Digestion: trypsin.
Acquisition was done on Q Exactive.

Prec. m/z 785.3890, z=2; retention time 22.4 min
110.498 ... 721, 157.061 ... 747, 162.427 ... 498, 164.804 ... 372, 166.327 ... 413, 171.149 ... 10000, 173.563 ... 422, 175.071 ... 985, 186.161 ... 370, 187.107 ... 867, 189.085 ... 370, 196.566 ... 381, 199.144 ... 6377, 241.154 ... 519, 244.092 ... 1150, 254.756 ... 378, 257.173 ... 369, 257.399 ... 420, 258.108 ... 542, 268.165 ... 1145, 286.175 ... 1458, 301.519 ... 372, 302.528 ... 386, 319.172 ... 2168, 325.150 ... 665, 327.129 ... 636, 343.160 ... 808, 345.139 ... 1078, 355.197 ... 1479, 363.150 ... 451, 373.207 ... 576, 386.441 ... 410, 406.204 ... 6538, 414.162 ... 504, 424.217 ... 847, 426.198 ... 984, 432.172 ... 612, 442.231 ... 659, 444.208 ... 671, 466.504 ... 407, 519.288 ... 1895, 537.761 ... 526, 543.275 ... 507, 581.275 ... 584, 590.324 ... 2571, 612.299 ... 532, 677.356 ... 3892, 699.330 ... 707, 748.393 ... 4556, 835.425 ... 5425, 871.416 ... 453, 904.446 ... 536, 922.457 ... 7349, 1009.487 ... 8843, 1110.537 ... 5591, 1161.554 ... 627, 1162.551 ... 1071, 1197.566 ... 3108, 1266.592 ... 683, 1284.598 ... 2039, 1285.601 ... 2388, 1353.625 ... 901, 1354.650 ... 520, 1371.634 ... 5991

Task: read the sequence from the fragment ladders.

The precursor has m/z 785.3890 and charge 2+, which gives a neutral mass of 1568.763 Da.

y series, read from the C-terminus, starting from water plus a proton (19.018):
y 319.172: +300.154 = a gap that this step does not resolve
y 406.204: +87.032 = S
y 519.288: +113.084 = L/I
y 590.324: +71.036 = A
y 677.356: +87.032 = S
y 748.393: +71.037 = A
y 835.425: +87.032 = S
y 922.457: +87.032 = S
y 1009.487: +87.030 = S
y 1110.537: +101.050 = T
y 1197.566: +87.029 = S
y 1284.598: +87.032 = S
y 1371.634: +87.036 = S
Remainder from the last y ion to MH+: 198.14 = possibly V + V

Starting from a proton (1.007), the b series reads from the N-terminus:
b2 199.144: +198.137 = possibly V + V
b3 286.175: +87.031 = S
b4 373.207: +87.032 = S

What the steps support is [gap 198.137]SSSTSSSASALS[gap 300.154]; they leave the rest open. Mass does not tell L from I, so L stands for either.

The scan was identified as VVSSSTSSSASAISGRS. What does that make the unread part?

198.137 = VV (calculated 198.137)
300.154 = GRS (calculated 300.155)
The whole peptide comes to 1568.764 Da, against 1568.763 measured.

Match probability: 99%
Identified fragments:
319.172  y_3
406.204  y_4
519.288  y_5
590.324  y_6
677.356  y_7
748.393  y_8
835.425  y_9
922.457  y_10
1009.487  y_11
1110.537  y_12
1197.566  y_13
1284.598  y_14
1371.634  y_15
199.144  b_2
286.175  b_3
373.207  b_4
904.446  y_10-H2O
1266.592  y_14-H2O
1353.625  y_15-H2O
268.165  b_3-H2O
355.197  b_4-H2O
442.231  b_5-H2O
543.275  b_6-H2O
171.149  a_2
157.061  int. SS-H2O
175.071  int. SS
187.107  int. VS
189.085  int. ST
363.150  int. SSST
1285.601  y_14 isotope